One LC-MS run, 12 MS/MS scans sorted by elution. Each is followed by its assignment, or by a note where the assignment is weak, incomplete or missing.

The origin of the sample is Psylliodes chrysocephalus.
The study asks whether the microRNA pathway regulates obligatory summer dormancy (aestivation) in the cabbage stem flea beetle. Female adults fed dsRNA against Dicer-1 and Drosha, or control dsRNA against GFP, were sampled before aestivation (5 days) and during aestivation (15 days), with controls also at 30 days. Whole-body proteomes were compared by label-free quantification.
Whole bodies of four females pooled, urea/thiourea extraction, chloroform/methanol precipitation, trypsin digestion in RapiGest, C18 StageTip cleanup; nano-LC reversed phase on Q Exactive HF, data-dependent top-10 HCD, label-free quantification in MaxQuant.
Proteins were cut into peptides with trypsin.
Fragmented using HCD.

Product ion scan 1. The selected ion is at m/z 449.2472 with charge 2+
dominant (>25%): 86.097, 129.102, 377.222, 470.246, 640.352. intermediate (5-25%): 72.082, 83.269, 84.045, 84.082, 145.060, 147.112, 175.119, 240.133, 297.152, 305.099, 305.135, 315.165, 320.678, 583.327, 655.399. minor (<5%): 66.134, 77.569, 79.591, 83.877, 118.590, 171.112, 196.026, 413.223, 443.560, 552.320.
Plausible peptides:
- GSIGIGHTR - 0.90
Calculated mass: 896.4828 Da
Fragment assignments:
immonium L/I	86.097
y6	640.352
y4	470.246
y7++	377.222
y6++	320.678
b3-H2O	240.133
b4	315.165
y5	583.327
y1	175.119
b4-H2O	297.152
b2	145.060
int. IG	171.112
y3	413.223

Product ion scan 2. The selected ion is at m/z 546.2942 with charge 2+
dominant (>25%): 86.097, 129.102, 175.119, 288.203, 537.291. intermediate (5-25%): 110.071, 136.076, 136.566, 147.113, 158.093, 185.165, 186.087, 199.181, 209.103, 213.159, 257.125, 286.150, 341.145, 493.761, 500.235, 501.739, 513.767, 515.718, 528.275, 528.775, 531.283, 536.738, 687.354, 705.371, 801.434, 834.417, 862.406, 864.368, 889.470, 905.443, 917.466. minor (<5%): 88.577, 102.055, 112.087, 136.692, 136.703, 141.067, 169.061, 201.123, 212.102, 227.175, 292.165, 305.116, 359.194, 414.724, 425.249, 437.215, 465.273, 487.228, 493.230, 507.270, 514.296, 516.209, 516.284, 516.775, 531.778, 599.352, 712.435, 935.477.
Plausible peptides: unassigned

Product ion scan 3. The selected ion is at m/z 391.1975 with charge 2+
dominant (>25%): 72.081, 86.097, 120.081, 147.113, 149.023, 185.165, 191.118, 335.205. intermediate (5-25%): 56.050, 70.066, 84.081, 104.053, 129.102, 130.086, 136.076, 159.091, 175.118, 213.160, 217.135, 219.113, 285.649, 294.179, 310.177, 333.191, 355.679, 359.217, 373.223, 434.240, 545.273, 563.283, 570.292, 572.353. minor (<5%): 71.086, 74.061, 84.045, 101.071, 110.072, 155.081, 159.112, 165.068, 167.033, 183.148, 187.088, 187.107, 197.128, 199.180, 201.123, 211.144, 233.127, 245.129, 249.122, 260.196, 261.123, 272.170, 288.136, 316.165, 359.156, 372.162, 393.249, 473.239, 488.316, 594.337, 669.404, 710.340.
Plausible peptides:
- AFDGPFK - 0.40
Fragment assignments:
a2	191.118
immonium F	120.081
y1	147.113
y5	563.283
immonium P	70.066
y1-H2O	129.102
b2	219.113
y1-NH3	130.086
immonium K-NH3	84.081
int. PF-CO	217.135
y5-H2O	545.273
y3-H2O	373.223
y6++	355.679
y2	294.179
int. PF	245.129
int. GP	155.081

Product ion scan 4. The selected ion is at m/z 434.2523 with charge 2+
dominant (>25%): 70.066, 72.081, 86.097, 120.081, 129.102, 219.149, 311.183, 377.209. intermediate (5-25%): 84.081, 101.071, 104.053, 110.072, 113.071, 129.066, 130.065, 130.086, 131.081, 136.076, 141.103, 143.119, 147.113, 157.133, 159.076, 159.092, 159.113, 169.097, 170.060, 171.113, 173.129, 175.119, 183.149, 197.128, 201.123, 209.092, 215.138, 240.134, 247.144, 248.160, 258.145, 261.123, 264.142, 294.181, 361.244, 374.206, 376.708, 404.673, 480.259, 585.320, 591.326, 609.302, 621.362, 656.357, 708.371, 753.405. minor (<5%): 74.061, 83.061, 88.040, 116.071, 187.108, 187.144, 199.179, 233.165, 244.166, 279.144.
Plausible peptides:
- FVPYLTK - 0.25
Fragment assignments:
immonium L/I	86.097
immonium F	120.081
a2	219.149
immonium V	72.081
immonium P	70.066
y5++	311.183
y1-H2O	129.102
y1	147.113
y5	621.362
immonium Y	136.076
immonium K-NH3	84.081
b2	247.144
int. VP	197.128
int. PY	261.123
y1-NH3	130.086
int. LT	215.138
int. PYL	374.206
y3	361.244
y2	248.160
int. LT-CO	187.144
immonium T	74.061

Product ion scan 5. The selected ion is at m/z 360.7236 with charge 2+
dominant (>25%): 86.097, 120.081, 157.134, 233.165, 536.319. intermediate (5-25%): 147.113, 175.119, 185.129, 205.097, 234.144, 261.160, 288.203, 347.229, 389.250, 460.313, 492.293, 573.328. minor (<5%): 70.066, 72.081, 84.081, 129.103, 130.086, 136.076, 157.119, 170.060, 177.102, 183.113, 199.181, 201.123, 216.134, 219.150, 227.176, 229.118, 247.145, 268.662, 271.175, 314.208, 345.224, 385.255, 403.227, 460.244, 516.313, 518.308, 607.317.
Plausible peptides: no peptide assigned

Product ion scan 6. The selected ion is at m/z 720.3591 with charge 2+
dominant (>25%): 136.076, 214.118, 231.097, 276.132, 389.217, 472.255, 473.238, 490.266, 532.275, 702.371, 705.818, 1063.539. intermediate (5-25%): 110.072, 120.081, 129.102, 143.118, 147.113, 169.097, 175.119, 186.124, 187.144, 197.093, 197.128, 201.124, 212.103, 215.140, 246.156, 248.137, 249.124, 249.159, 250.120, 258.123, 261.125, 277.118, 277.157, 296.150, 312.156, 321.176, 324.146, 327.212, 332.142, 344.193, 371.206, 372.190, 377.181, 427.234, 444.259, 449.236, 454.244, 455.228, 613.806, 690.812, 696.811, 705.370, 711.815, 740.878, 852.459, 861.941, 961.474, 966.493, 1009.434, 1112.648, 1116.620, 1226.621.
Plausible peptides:
- VNYPNFENTLTK - 0.80
Fragment assignments:
b2	214.118
y9	1063.539
y9++	532.275
immonium Y	136.076
y10++	613.806
y1	147.113
y1-H2O	129.102
b3	377.181
y8	966.493
b2-NH3	197.093
immonium F	120.081
y10	1226.621
y6	705.370
a2	186.124
y6-H2O++	344.193

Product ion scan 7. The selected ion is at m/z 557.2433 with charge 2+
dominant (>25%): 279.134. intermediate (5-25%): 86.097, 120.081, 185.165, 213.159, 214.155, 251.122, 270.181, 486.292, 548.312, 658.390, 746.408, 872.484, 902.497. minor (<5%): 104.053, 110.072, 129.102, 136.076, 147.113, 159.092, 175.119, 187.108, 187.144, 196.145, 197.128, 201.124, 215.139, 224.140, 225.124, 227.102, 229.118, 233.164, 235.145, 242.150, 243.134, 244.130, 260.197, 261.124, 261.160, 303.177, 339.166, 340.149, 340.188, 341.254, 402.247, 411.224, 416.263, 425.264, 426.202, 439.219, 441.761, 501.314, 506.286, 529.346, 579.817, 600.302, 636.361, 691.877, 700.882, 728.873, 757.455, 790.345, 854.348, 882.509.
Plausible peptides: unknown
Seems to contain ions of: QIDVELIGAR [z=2] - y1 175.119, b2 242.150, y3 303.177, y4 416.263, y5 529.346, y6 658.390, y7 757.455, y8 872.484

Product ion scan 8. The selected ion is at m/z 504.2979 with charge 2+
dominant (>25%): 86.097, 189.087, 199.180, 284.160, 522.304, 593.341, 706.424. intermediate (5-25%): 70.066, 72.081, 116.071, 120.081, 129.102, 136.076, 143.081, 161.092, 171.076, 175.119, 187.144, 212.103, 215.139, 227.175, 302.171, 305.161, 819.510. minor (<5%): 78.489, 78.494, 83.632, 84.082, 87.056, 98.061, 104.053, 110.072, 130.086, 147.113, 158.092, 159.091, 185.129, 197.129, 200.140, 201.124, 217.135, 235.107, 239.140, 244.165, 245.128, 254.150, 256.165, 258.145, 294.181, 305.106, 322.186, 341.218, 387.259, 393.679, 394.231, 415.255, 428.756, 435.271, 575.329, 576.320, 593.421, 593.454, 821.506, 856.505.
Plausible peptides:
- STLIASLFR - 0.99
Calculated mass: 1006.5811 Da
Fragment assignments:
immonium L/I	86.097
y5	593.341
b3-H2O	284.160
y6	706.424
int. LI-CO	199.180
b2	189.087
y4	522.304
y7	819.510
a2	161.092
b3	302.171
b2-H2O	171.076
y1	175.119
immonium F	120.081
int. LI	227.175
int. TL-CO	187.144
y2-NH3	305.161
int. TL	215.139
y2	322.186
int. SL	201.124
y3	435.271
int. IA	185.129
b4	415.255
y5-H2O	575.329
a4	387.259
y1-NH3	158.092
int. TL-H2O	197.129

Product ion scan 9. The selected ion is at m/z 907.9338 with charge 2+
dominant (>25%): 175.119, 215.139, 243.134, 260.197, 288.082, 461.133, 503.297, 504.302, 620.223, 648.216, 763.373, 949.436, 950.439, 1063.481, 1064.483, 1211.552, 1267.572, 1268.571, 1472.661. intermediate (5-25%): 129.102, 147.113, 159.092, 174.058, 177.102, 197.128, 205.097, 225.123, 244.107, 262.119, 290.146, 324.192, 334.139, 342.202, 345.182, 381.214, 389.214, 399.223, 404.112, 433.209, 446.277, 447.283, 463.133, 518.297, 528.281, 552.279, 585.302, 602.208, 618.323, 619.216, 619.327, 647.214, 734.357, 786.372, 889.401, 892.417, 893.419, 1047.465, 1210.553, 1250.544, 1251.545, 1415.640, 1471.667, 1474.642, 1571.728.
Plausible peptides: not identified
Seems to contain ions of: EIVGFGFNGEPNYVDR [z=2] - y1 175.119, b2 243.134, y2 290.146, b3 342.202, y3 389.214, b4 399.223, y4 552.279, y6 763.373, y7 892.417, y8 949.436, y9 1063.481, y10 1210.553, y11 1267.572, y13 1471.667

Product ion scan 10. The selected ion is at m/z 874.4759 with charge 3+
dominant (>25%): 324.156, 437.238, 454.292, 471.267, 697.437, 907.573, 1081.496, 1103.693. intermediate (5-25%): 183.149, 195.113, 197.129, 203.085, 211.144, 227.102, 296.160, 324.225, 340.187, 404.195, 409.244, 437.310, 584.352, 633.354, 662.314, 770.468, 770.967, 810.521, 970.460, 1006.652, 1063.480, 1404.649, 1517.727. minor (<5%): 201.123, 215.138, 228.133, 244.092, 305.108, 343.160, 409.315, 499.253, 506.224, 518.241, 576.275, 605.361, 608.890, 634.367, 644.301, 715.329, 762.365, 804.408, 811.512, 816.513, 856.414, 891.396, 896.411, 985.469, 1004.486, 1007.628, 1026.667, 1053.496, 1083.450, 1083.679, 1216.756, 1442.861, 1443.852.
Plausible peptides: no confident match

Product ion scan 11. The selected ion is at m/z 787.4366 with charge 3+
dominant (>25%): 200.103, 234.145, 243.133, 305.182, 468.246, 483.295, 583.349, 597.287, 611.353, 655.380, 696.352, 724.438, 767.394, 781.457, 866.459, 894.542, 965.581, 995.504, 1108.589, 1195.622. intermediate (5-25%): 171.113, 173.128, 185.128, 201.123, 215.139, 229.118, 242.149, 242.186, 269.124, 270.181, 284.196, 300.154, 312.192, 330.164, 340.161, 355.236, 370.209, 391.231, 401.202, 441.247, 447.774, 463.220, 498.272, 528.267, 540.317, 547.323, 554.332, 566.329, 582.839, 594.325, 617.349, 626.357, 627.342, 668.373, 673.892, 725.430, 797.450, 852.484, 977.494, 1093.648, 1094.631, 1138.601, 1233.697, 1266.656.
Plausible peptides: no peptide assigned

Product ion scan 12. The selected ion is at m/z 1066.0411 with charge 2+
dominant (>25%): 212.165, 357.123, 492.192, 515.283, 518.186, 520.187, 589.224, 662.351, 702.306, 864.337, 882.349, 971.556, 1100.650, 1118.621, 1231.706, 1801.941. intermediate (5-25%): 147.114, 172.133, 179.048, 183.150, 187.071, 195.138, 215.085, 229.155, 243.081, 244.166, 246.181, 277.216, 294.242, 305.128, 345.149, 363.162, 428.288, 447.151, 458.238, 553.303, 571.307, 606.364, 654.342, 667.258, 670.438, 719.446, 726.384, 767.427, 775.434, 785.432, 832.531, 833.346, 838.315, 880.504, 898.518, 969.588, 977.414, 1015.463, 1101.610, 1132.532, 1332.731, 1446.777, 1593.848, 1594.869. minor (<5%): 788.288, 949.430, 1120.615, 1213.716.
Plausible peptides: unassigned